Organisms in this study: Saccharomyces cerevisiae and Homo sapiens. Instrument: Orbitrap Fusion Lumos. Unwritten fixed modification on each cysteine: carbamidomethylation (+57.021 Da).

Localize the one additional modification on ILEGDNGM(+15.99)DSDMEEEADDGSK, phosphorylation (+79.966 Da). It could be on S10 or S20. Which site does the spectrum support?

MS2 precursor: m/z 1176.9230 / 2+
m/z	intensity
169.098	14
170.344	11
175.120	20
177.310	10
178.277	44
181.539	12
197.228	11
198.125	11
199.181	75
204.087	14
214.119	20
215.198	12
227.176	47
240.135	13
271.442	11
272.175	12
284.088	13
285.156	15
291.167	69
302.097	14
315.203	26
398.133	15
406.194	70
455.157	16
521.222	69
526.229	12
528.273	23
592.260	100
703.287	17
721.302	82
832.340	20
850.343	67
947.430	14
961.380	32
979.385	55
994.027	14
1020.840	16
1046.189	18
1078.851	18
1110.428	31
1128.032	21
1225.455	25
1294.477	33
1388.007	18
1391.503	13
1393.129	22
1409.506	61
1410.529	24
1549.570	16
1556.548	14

The modification is located at S10, i.e. ILEGDNGM(+15.99)DS(+79.97)DMEEEADDGSK. What is seen for y4 at 406.194, y6 at 592.260 and y7 at 721.302 fits S10 and does not fit S20.

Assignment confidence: 99%
Fragment assignments:
- y6, 592.260
- y7, 721.302
- a2, 199.181
- y4, 406.194
- y5, 521.222
- y3, 291.167
- y8, 850.343
- y13-H3PO4, 1409.506
- y9, 979.385
- b2, 227.176
- y12-H3PO4, 1294.477
- y10, 1110.428
- y11, 1225.455
- y13-H3PO4 13C, 1410.529
- b5, 528.273
- y8-H2O, 832.340
- y7-H2O, 703.287
- y14-H3PO4, 1556.548
- int EGD, 302.097
- int EGD-H2O, 284.088